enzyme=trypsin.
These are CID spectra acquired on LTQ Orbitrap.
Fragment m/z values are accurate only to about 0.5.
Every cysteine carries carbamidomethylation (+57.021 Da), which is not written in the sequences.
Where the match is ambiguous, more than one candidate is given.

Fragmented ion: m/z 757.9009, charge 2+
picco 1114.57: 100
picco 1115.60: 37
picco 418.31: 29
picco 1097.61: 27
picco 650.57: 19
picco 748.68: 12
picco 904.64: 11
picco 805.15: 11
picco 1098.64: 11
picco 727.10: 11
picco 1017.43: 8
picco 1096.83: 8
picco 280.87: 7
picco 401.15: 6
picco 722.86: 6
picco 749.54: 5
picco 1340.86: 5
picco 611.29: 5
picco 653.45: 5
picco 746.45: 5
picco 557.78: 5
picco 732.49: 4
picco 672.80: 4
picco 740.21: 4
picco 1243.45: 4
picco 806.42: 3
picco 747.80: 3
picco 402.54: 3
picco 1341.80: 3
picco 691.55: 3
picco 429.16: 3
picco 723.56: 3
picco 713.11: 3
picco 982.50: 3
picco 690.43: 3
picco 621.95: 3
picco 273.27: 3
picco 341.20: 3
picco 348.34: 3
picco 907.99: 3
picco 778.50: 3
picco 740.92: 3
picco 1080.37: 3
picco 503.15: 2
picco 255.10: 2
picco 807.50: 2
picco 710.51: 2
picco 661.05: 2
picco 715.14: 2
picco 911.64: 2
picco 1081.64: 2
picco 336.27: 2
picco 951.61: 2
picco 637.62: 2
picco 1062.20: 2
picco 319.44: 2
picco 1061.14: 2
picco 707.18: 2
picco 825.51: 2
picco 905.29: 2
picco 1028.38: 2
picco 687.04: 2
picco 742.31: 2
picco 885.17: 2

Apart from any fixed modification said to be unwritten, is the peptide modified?
Modifications to report: none.

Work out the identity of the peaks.
ion	m/z
y4	418.31
y8	805.15
y9	904.64
y10	1017.43
y11	1114.57
y11++	557.78
y12++	621.95
y13++	650.57
b6	611.29
b7	710.51
b9	911.64
b10	982.50
b11	1097.61
b14	1340.86
b3-H2O	255.10
b8-H2O	806.42
p-H2O++	748.68
b11 isotope	1098.64
y11 isotope	1115.60
b14 isotope	1341.80

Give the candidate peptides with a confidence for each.
SKGKPIVNSADAGDR
Assignment confidence: almost certain
Alternative assignments: none close

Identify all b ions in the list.
b6, b7, b9, b10, b11 and b14.

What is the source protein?
Dihydropteroate synthase (LNN31_14565, A0ABY6HBW7, Acetobacterium wieringae), residues 96 to 110; the same sequence is also encoded elsewhere (other genes: 2).

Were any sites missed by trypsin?
The enzyme failed to cut after K2, giving a count of 1.